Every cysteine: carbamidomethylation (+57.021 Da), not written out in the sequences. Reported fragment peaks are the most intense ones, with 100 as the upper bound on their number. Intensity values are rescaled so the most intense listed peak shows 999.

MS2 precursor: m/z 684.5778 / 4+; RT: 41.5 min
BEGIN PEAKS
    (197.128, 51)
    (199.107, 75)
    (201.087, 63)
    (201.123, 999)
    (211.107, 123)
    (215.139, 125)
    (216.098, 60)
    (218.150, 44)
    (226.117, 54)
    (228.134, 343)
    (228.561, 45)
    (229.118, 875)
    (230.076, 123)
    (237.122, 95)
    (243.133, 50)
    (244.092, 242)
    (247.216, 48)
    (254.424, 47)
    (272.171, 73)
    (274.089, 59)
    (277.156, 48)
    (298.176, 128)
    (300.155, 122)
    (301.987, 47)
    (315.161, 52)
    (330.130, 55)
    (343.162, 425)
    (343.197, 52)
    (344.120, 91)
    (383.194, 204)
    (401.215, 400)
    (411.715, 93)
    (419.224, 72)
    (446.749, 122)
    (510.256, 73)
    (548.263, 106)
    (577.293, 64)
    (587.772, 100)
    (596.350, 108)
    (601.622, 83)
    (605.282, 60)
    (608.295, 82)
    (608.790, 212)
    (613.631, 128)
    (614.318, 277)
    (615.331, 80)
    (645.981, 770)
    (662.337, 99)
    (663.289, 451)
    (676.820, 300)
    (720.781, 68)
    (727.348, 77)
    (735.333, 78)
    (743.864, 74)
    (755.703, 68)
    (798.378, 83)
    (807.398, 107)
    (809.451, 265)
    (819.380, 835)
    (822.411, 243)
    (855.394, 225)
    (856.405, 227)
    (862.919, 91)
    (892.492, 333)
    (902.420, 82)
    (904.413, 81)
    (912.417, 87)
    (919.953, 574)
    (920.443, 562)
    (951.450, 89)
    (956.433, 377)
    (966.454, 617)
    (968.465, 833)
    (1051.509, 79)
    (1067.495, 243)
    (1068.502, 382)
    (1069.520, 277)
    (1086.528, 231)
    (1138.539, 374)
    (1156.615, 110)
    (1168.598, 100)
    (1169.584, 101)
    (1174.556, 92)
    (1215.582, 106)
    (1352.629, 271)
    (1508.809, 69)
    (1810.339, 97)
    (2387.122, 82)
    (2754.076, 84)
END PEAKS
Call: VQDINDNPPEFLHETYHANVPER isolated at M+1 - 0.85; something else - 0.15
Mods: none | Calculated mass: 2733.2783 Da | Bonds covered: 10 of 22 | From protein: Cadherin-11 (CDH11, P55287) | Location: 149-171 | Taxon: Homo sapiens | Neutral mass: 2734.282 Da (M+1 peak) | Order not shown by the fragments: V1-Q2, I4-N7, P9-L12, T15-Y16, H17-A18, N19-V20, P21-R23
Fragment ions: b2-17 = 211.107, b2 = 228.134, a3 = 315.161, b3 = 343.162, int NDN = 344.120, y3 = 401.215, y7^2 = 411.715, y10^2 = 608.295, y15^3 = 613.631, y5 = 614.318, y16^3 = 645.981, y11^2 = 676.820, y13-17^2 = 798.378, y7 = 822.411, y15^2 = 919.953, y16^2 = 968.465, y9-17 = 1069.520, y9 = 1086.528, y10 = 1215.582, y11 = 1352.629

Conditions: organism=Homo sapiens. The sample: material: urine; method: MStern blot, Q Exactive, 75 min gradient, DDA. Peptides were generated by digestion with trypsin. Fragmentation method: HCD.